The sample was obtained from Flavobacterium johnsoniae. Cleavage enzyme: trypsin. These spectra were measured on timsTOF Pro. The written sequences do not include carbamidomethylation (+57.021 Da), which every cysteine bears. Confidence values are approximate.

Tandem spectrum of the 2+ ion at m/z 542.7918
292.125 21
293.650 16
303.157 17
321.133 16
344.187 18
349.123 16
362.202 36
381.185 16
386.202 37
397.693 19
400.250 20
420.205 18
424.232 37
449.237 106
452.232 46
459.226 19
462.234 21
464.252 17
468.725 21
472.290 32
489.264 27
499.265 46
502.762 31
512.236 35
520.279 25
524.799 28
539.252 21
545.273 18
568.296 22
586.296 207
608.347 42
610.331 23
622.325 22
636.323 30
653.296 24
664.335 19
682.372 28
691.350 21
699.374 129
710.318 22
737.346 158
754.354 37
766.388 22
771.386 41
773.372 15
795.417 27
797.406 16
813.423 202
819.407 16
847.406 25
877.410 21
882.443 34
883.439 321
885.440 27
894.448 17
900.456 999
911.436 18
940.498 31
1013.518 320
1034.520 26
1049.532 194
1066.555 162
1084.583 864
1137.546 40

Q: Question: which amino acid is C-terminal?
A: K (lysine).

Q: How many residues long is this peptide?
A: Length: 10 residues.

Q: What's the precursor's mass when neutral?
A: Subtract 1.00728 from the m/z and multiply the result by 2: 1083.569 Da.

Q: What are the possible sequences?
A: AISNLHSNTK
Chance of being right: 0.99
Could also be: none in contention

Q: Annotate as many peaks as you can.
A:
900.456: y8
883.439: y8-NH3
1013.518: y9
586.296: y5
813.423: y7
699.374: y6
449.237: y4
386.202: b4
362.202: y3
882.443: y8-H2O
795.417: y7-H2O
344.187: y3-H2O
293.650: y5++
819.407: b8-H2O

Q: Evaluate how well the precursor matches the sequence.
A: Expected m/z 542.7909; deviation +1.6 ppm.

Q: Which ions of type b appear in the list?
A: b4.